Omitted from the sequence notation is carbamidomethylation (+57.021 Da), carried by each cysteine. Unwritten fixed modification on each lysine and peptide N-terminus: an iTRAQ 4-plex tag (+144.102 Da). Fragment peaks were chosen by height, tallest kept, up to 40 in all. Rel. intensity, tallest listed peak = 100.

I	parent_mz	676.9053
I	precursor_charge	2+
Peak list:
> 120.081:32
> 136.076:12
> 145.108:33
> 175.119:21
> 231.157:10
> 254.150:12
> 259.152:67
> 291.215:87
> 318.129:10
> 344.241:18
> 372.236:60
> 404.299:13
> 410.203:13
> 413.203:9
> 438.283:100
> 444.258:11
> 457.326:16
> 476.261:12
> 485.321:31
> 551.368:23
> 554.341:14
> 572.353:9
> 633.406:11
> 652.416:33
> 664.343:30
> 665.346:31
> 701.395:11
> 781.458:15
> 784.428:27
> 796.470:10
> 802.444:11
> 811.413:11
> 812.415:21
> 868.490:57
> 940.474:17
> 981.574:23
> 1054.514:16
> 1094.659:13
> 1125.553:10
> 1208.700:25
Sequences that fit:
1) NLLSETIFK [almost certain]
Modified residues: only the fixed ones | Molecular formula: C57[13C]6H105N13[15N]2O17 | Monoisotopic mass: 1351.7955 Da | Precursor mass error: +0.4 ppm | Bonds covered: 8 of 8 | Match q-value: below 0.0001 | Protein: A-kinase anchor protein 3 (Akap3, O88987) | Neutral mass: 1351.796 Da | Order taken from the database: none
Annotation:
- y2, 438.283
- y1, 291.215
- b1, 259.152
- b2, 372.236
- y6, 868.490
- y4, 652.416
- tag ion, 145.108
- immonium F, 120.081
- b3, 485.321
- b6-H2O, 784.428
- y7, 981.574
- y3, 551.368
- a2, 344.241
- a3, 457.326
- y5, 781.458
- b4-H2O, 554.341
- y8, 1094.659
- b5, 701.395
- b6, 802.444
- int. SET, 318.129
- a1, 231.157
- b4, 572.353

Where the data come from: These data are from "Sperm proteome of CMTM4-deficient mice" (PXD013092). Sample species: Mus musculus. Experimental condition: material: sperm; itraq mix: Cmtm4 knockout and wild type. Peptides were produced with trypsin as the protease. Data acquired on Q Exactive.